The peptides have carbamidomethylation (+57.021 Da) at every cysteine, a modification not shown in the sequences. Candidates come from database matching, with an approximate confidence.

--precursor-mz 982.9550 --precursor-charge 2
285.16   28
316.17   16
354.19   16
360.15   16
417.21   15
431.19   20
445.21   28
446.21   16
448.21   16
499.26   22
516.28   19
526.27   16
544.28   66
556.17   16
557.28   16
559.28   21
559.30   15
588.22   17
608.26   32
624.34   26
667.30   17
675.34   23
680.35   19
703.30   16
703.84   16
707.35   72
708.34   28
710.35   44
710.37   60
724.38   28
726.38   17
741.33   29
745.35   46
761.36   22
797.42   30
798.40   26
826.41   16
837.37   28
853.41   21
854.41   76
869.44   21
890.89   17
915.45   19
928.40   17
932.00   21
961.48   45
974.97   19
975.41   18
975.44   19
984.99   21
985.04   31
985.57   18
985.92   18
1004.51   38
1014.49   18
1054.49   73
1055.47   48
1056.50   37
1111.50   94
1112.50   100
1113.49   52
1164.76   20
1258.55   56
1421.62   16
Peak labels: 710.37 (y5+), 1054.49 (y8+), 1111.50 (y9+), 1258.55 (y10+), 1421.62 (y11+), 890.89 (y14++), 316.17 (b3+), 445.21 (b4+), 544.28 (b5+), 707.35 (b6+), 854.41 (b7+), 526.27 (b5-H2O+), 516.28 (a5+), 826.41 (a7+), 1112.50 (y9+ isotope)
Candidate sequences:
1. LAMEVYFGPCSPYQFR 99%
Calculated mass: 1963.8961 Da | Bonds covered: 8 of 15 | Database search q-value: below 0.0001 | Species: Homo sapiens | Order taken from the database: L1-A2, P9-S11, P12-R16

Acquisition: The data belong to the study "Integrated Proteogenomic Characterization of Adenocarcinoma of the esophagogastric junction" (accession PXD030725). The sample material stems from Homo sapiens. The sample: material: esophagogastric junction tissue. Digestion protease: trypsin. For these measurements the instrument was autoflex.